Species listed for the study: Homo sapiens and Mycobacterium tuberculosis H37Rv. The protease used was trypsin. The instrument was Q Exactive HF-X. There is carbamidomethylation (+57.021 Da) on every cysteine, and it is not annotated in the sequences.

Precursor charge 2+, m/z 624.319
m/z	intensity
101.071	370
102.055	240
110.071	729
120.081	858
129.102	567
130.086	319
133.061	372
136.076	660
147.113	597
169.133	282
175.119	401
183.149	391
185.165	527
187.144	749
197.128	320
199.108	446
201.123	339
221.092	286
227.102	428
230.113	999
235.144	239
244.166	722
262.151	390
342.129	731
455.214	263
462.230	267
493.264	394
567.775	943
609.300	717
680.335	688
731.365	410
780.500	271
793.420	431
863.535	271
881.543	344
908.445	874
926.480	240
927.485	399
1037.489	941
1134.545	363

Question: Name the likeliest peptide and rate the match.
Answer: IPEDLAFAESR
Assignment confidence: 0.99

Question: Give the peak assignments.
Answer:
* 102.06 = immonium E
* 120.08 = immonium F
* 175.12 = y(1)
* 183.15 = a(2)
* 262.15 = y(2)
* 342.13 = internal PED
* 455.21 = b(4)
* 462.23 = y(4)
* 567.78 = y(10)^2
* 609.30 = y(5)
* 680.34 = y(6)
* 793.42 = y(7)
* 908.45 = y(8)
* 1037.49 = y(9)
* 1134.55 = y(10)

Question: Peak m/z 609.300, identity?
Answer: At m/z 609.300 the ion is y(5), which denotes the last 5 residues (FAESR), charge 1+.

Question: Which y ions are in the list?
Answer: y1, y2, y4, y5, y6, y7, y8, y9 and y10.

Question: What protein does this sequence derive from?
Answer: Urease subunit alpha (ureC, P9WFF1, Mycobacterium tuberculosis), residues 333 to 343.

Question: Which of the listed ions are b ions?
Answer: b4.